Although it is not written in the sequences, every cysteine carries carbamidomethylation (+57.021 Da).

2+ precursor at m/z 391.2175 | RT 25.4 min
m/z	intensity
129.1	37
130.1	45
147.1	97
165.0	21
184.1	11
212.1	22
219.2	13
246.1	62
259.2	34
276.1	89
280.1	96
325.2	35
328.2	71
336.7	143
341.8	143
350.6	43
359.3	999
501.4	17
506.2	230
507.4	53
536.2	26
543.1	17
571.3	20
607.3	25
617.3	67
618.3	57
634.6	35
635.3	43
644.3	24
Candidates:
1) GAFVLM(ox)K | very likely
Molecular formula: C36H60N8O9S; Theoretical neutral mass: 780.4204 Da; Precursor error: +0.1 ppm; Share of listed intensity explained: 25%; Bond coverage: 2 of 6; Neutral mass: 780.420 Da; Specificity: one end was not made by the enzyme
Marked peaks:
130.1 → y1-NH3+
147.1 → y1+
276.1 → b3+
506.2 → y4+
507.4 → y4+ 13C
607.3 → a6+
617.3 → b6-H2O+
635.3 → b6+

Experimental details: The specimen is from Homo sapiens. Proteins were proteolysed with trypsin. The spectra come from LTQ FT Ultra, and fragmentation was by CID. Expect fragment mass errors of up to 0.5 m/z.